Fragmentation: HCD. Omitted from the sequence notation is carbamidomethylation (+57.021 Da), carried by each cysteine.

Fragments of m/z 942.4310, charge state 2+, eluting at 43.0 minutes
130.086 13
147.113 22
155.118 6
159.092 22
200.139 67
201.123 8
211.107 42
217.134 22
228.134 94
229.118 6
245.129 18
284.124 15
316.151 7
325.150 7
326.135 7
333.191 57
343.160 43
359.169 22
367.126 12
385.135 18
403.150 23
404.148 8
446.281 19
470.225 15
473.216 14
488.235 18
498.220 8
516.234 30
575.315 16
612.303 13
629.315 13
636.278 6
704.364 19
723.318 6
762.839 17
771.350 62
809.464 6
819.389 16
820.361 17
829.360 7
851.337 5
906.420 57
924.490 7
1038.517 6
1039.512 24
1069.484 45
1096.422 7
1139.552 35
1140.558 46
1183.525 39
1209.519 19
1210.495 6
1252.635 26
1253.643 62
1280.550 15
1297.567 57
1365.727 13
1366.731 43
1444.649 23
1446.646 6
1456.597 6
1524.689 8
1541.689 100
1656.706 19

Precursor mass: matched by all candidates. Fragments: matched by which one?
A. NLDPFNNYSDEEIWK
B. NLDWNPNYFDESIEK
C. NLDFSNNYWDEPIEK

(A)

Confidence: 0.90
Annotation: 147.113: y1; 333.191: y2; 446.281: y3; 575.315: y4; 704.364: y5; 819.389: y6; 906.420: y7; 1069.484: y8; 1183.525: y9; 1297.567: y10; 1444.649: y11; 1541.689: y12; 771.350: y12 2+; 1656.706: y13; 228.134: b2; 343.160: b3; 130.086: y1-NH3; 1280.550: y10-NH3; 762.839: y12-NH3 2+; 211.107: b2-NH3; 325.150: b3-H2O; 326.135: b3-NH3; 200.139: a2; 201.123: internal LD-CO; 217.134: internal PF-CO; 229.118: internal LD; 245.129: internal PF; 359.169: internal PFN; 473.216: internal PFNN; 636.278: internal PFNNY; 159.092: Imm-W
Probable second peptide in the scan: EASDIILTDDNFTSIVK [z=2] - 629.315: b6; 1139.552: y10; 1252.635: y11; 1365.727: y12